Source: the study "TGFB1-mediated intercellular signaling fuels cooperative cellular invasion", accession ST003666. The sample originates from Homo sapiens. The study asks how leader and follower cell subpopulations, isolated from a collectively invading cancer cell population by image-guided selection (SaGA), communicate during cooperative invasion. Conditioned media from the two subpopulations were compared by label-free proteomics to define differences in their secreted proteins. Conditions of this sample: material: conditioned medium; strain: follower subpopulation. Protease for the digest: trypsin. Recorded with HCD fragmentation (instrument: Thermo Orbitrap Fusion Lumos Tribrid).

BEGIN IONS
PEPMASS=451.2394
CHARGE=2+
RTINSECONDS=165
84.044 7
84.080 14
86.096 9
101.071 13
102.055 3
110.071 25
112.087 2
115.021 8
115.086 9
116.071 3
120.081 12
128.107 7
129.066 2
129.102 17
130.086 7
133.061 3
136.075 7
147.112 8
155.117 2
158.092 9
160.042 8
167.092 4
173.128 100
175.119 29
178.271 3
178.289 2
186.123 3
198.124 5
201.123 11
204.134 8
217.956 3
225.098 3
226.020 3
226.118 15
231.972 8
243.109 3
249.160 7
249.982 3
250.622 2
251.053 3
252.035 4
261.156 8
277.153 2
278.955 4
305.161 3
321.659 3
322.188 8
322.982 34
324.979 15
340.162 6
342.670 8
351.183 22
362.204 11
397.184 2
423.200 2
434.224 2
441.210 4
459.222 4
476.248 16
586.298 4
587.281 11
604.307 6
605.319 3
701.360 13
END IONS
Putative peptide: TVPQNTGGK
Probability: 99%
Modifications: none; Elemental formula: C37H64N12O14; Theoretical neutral mass: 900.4665 Da; Error: -2.5 ppm; Protein: Serotransferrin (TF, P02787); Location: 556-564; Precursor neutral mass: 900.464 Da; Peptide ends: one end was not made by the enzyme; Order taken from the database: T1-V2
Fragment matches:
ion	m/z
a2	173.128
y7^2+	351.183
y1-H2O	129.102
y5	476.248
int(PQ)	226.118
imm(K-NH3)	84.080
y7	701.360
imm(Q)	101.071
y4	362.204
y6-NH3	587.281
b2	201.123
y1	147.112
y3	261.156
y2	204.134
y7-NH3^2+	342.670
y1-NH3	130.086
imm(Q-NH3)	84.044
y6	604.307
int(PQN)	340.162
int(PQ-CO)	198.124
y6-H2O	586.298
y5-NH3	459.222
int(PQNT)	441.210
int(QN)	243.109
y2-H2O	186.123